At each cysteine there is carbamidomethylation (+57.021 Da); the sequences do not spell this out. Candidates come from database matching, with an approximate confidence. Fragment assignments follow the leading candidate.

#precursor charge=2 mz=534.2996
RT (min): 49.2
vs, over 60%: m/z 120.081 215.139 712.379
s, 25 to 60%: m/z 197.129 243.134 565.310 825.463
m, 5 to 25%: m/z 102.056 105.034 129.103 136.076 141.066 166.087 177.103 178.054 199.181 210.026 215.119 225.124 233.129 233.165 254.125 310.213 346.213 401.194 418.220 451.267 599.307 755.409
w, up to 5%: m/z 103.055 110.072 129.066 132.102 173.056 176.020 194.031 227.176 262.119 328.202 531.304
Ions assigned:
| m/z | ion |
|---|---|
| 102.056 | a1 |
| 120.081 | imm(F) |
| 132.102 | y1 |
| 136.076 | imm(Y) |
| 199.181 | internal LI-CO |
| 215.139 | a2 |
| 225.124 | b2-H2O |
| 227.176 | internal LI |
| 243.134 | b2 |
| 262.119 | internal FN |
| 418.220 | internal FNR |
| 451.267 | y3 |
| 531.304 | internal IFNR |
| 565.310 | y4 |
| 712.379 | y5 |
| 825.463 | y6 |
Best hit: ELIFNRYL, probability 0.60; ELLFNYIR, probability 0.40
Precursor neutral mass: 1066.585 Da

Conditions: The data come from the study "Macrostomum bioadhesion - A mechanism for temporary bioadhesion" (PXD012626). The biological material was derived from Macrostomum lignano. Sample conditions: strain: DV1; material: tail tissue; extract: deglycosylated. Proteins were proteolysed with Lys-N. Precursors were fragmented using HCD; instrument: Q Exactive.